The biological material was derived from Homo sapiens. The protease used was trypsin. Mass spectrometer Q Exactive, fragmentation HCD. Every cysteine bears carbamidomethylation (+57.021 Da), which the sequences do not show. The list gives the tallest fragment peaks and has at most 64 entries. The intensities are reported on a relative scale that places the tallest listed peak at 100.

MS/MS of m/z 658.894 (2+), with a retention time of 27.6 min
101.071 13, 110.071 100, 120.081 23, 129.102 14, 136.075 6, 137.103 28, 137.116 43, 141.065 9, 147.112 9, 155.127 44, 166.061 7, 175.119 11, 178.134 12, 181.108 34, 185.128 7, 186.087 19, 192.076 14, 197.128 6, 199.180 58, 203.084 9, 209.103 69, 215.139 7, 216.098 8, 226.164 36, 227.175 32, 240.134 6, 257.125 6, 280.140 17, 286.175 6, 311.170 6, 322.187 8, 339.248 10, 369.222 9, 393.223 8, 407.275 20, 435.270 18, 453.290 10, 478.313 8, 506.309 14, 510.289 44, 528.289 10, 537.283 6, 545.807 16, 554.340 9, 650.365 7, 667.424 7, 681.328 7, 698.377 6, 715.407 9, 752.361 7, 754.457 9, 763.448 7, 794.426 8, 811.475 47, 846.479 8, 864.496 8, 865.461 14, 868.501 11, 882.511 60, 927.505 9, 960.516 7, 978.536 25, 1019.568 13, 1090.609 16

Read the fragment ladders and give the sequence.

Neutral precursor mass: 1315.773 Da, from m/z 658.894 at charge 2+.

y series from the C-terminal end, starting value H2O + H+ (19.018):
y1 155.127: +136.109 = K(+8.01)
y2 226.164: +71.037 = A
y3 339.248: +113.084 = L/I
y4 453.290: +114.042 = N
y5 554.340: +101.050 = T
y6 667.424: +113.084 = L/I
y7 754.457: +87.033 = S
y8 811.475: +57.018 = G
y9 882.511: +71.036 = A
y10 1019.568: +137.057 = H
y11 1090.609: +71.041 = A
Remaining mass between the last y ion and MH+: 226.17 = a gap consistent with L/I + L/I

Reading from the N-terminal end, the b series starts at a proton (1.007):
b2 227.175: +226.168 = a gap consistent with L/I + L/I
b4 435.270: +208.095 = a gap, perhaps A + H
b5 506.309: +71.039 = A
b7 650.365: +144.056 = a gap, perhaps G + S
b8 763.448: +113.083 = L/I
b9 864.496: +101.048 = T
b10 978.536: +114.040 = N
From the last b ion up to MH+ less water: 320.23 = a stretch that the mass alone does not identify

Partial sequence: <gap 226.168>AHAGSLTNLAK[Label:13C(6)15N(2)]. Each L may be isoleucine.

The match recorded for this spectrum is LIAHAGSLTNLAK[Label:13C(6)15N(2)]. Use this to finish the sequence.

226.168: LI, 226.168 by calculation
Calculated mass 1315.770 Da; observed 1315.773 Da.

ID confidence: 99%
Interpreted peaks:
m/z 110.071: H immonium
m/z 137.116: y1-H2O+
m/z 155.127: y1+
m/z 181.108: int(AH-CO)
m/z 185.128: int(IA)
m/z 197.128: int(LT-H2O)
m/z 199.180: a2+
m/z 209.103: int(AH)
m/z 215.139: int(LT)
m/z 216.098: int(TN)
m/z 226.164: y2+
m/z 227.175: b2+
m/z 280.140: int(AHA)
m/z 322.187: int(IAH)
m/z 339.248: y3+
m/z 369.222: y7-NH3++
m/z 393.223: int(IAHA)
m/z 407.275: a4+
m/z 435.270: b4+
m/z 453.290: y4+
m/z 478.313: a5+
m/z 506.309: b5+
m/z 510.289: y10++
m/z 545.807: y11++
m/z 554.340: y5+
m/z 650.365: b7+
m/z 667.424: y6+
m/z 754.457: y7+
m/z 763.448: b8+
m/z 811.475: y8+
m/z 846.479: b9-H2O+
m/z 864.496: b9+
m/z 882.511: y9+
m/z 960.516: b10-H2O+
m/z 978.536: b10+
m/z 1019.568: y10+
m/z 1090.609: y11+